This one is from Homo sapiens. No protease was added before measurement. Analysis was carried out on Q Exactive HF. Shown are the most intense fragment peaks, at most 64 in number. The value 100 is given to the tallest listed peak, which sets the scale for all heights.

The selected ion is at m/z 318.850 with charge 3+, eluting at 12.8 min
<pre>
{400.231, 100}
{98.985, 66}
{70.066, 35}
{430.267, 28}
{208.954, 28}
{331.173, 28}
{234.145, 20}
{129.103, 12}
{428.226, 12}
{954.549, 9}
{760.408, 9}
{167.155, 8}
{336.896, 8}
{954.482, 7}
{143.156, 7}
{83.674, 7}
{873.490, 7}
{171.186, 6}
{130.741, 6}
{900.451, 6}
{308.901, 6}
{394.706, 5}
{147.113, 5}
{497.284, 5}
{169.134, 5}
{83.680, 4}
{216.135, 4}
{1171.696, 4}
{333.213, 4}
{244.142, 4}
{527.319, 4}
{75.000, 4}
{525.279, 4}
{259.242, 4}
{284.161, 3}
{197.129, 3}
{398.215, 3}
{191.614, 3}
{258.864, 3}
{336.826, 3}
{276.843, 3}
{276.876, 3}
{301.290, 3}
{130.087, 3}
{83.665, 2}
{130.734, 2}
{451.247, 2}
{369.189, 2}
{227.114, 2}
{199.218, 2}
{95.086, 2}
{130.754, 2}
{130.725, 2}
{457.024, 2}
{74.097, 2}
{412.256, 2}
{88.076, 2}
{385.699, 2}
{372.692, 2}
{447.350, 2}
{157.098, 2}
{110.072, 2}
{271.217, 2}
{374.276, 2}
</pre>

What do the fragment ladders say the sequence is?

Neutral precursor mass: 953.528 Da, from m/z 318.850 at charge 3+.

For the y series, read from the C-terminus and start from water plus a proton (19.018):
y1 147.113: +128.095 = K
y2 234.145: +87.032 = S
y3 333.213: +99.068 = V
y4 430.267: +97.054 = P
y5 527.319: +97.052 = P
Gap between the last y ion and the whole peptide (MH+): 427.22 = a gap, left open

The b ions, taken from the N-terminus, build up from a proton (1.007):
b2 244.142: +243.135 = a gap (could be D + K, or R + S, in either order)
b3 331.173: +87.031 = S
b4 428.226: +97.053 = P
b5 525.279: +97.053 = P

The steps fix (243.135 Da)SPPPVSK, where a mass stands for residues that they leave open.

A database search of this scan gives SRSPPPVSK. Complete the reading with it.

243.135 = SR (calculated 243.133)
Total: 953.529 Da calculated, 953.528 Da from the precursor.

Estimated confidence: 0.99
Fragment matches: 400.231 a4+ | 70.066 P immonium | 430.267 y4+ | 331.173 b3+ | 234.145 y2+ | 129.103 y1-H2O+ | 428.226 b4+ | 147.113 y1+ | 497.284 a5+ | 216.135 y2-H2O+ | 333.213 y3+ | 244.142 b2+ | 527.319 y5+ | 525.279 b5+ | 284.161 internal PVS | 130.087 y1-NH3+ | 227.114 b2-NH3+ | 412.256 y4-H2O+